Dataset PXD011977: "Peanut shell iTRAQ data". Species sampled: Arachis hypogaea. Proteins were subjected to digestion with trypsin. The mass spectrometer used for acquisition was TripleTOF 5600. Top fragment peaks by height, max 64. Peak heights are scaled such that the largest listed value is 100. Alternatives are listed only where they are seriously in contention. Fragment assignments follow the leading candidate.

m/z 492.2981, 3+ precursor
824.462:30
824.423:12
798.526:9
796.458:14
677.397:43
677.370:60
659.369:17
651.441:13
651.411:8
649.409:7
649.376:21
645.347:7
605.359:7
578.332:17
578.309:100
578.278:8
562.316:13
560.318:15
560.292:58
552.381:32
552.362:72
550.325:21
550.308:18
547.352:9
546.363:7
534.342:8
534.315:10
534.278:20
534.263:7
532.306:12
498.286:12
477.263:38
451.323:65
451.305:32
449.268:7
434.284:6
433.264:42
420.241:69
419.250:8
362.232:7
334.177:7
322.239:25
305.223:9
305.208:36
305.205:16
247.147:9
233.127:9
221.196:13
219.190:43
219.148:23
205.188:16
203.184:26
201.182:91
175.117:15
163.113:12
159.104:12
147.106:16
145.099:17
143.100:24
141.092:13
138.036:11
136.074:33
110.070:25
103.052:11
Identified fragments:
mz,ion
451.32,y1
552.36,y2
651.44,y3
420.24,b1
477.26,b2
578.31,b3
677.37,b4
824.46,b5
434.28,y1-NH3
560.29,b3-H2O
659.37,b4-H2O
449.27,a2
550.31,a3
796.46,a5
Sequence: (+304.21)-DGTVFVTK(+304.21)
Posterior probability: 99%
Theoretical neutral mass: 1473.8653 Da; Intensity explained: 38%; Backbone bonds with an ion: 7 of 7; Protein: peptidylprolyl isomerase (Ahy_A04g019835, A0A445DGU8); Residues: 302-309; Precursor neutral mass: 1473.872 Da; Residues whose order the peaks leave open: none